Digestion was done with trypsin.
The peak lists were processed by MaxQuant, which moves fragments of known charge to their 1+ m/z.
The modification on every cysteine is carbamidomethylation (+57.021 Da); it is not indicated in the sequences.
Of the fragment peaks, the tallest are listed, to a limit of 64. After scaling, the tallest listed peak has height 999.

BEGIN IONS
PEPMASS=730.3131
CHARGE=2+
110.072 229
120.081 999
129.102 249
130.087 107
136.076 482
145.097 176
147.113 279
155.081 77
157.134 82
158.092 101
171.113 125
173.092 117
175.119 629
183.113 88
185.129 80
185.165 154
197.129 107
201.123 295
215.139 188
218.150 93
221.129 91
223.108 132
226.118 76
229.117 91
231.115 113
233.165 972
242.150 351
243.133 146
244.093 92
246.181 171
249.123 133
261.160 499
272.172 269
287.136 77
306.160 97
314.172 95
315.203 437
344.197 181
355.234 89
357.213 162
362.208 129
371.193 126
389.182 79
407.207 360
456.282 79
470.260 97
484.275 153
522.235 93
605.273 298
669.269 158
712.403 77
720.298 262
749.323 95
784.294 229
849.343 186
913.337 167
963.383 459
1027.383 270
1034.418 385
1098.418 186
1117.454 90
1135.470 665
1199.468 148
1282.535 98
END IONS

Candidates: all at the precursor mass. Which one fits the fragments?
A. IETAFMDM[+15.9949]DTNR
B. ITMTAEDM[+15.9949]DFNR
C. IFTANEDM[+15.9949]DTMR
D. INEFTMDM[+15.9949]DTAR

The answer is C. How many b and y ions match? 2 for A, 2 for B, 12 for C and 1 for D.

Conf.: secure
Fragment assignments:
m/z 175.12: y1+
m/z 306.16: y2+
m/z 407.21: y3+
m/z 522.24: y4+
m/z 669.27: y5+
m/z 784.29: y6+
m/z 913.34: y7+
m/z 1027.38: y8+
m/z 1098.42: y9+
m/z 1199.47: y10+
m/z 261.16: b2+
m/z 362.21: b3+
m/z 158.09: y1-NH3+
m/z 605.27: y5-CH4SO+
m/z 720.30: y6-CH4SO+
m/z 849.34: y7-CH4SO+
m/z 963.38: y8-CH4SO+
m/z 1034.42: y9-CH4SO+
m/z 1135.47: y10-CH4SO+
m/z 1282.54: y11-CH4SO+
m/z 344.20: b3-H2O+
m/z 233.17: a2+
m/z 287.14: internal TAN
m/z 120.08: F immonium